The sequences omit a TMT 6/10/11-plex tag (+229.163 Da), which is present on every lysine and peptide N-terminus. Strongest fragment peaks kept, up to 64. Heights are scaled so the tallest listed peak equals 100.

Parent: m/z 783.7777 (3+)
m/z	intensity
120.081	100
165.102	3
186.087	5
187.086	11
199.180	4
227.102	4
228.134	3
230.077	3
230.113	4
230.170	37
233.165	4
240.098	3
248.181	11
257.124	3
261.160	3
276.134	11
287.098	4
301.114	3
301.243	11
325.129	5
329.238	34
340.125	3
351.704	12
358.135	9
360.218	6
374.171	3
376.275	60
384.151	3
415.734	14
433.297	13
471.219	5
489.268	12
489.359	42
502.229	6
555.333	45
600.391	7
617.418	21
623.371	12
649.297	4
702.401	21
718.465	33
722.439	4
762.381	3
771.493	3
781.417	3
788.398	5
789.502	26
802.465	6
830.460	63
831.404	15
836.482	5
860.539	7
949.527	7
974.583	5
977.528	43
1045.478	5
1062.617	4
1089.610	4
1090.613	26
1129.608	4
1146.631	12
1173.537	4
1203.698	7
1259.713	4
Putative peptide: VPEFQFLIGDNAATQLK (secure, 99%)
Molecular formula: C103[13C]8H175N23[15N]2O30 | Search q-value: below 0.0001 | Order not shown by the fragments: P2-E3
Interpreted peaks: 120.081 (F immonium), 186.087 (internal NA), 227.102 (internal PE), 230.077 (internal DN), 230.113 (internal TQ), 230.170 (cleaved tag), 233.165 (internal FL-CO), 257.124 (internal NAA), 261.160 (internal FL), 276.134 (internal FQ), 287.098 (internal GDN), 301.114 (internal DNA), 301.243 (a1+), 329.238 (b1+), 358.135 (internal GDNA), 374.171 (internal PEF), 376.275 (y1+), 489.359 (y2+), 502.229 (internal PEFQ), 555.333 (b3+), 600.391 (y3-NH3+), 617.418 (y3+), 649.297 (internal PEFQF), 702.401 (b4+), 718.465 (y4+), 762.381 (internal PEFQFL), 771.493 (y5-H2O+), 789.502 (y5+), 802.465 (a5+), 830.460 (b5+), 860.539 (y6+), 949.527 (a6+), 974.583 (y7+), 977.528 (b6+), 1062.617 (a7+), 1089.610 (y8+), 1090.613 (b7+), 1129.608 (y9-NH3+), 1146.631 (y9+), 1203.698 (b8+), 1259.713 (y10+)

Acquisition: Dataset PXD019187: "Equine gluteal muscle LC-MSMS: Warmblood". The biological material was derived from Equus caballus. Sample conditions: strain: Warmblood; material: gluteus medius muscle; mixed groups: myofibrillar myopathy and control horses in one TMT10 set; extract: RIPA buffer protein extract, tryptic peptides. Protein cleavage by trypsin. The instrument was Q Exactive HF.